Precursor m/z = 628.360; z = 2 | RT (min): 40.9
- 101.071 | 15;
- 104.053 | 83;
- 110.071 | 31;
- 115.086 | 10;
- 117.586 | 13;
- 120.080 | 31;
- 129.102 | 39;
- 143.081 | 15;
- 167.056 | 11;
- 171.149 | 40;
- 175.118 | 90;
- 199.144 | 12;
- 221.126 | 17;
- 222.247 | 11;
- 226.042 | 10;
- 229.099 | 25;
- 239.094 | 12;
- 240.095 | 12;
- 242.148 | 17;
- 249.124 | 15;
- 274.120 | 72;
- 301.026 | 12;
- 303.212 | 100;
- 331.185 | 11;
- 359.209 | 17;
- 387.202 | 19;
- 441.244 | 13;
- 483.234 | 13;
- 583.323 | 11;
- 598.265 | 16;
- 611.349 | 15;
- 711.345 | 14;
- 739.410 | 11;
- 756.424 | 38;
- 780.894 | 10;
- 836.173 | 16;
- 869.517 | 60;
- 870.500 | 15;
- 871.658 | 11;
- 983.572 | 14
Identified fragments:
m/z 175.118: y1 +R
m/z 303.212: y2 +K
m/z 756.424: y6
m/z 869.517: y7 +L
m/z 143.081: b2 +AA
m/z 274.120: b3 +M
m/z 387.202: b4 +L
m/z 611.349: y5-NH3
m/z 739.410: y6-NH3
m/z 115.086: a2
m/z 359.209: a4
m/z 242.148: int LQ
m/z 101.071: imm(Q)
m/z 104.053: imm(M)
Sequence: AAMLLQPLDKR
Probability correct: 99%
Molecular formula: C55H98N16O15S
Calculated mass: 1254.7118 Da
Matched intensity: 56%
Cleavages seen: 6 of 10
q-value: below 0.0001
From protein: HTH luxR-type domain-containing protein (NITMOv2_1813, A0A0K2GBB2)
Protein positions: 217-227
Taxon: Nitrospira moscoviensis
Precursor neutral mass: 1254.705 Da

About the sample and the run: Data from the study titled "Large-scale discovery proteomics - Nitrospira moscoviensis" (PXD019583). The material is from Nitrospira moscoviensis. Proteins were cut into peptides with trypsin. Acquired on Q Exactive.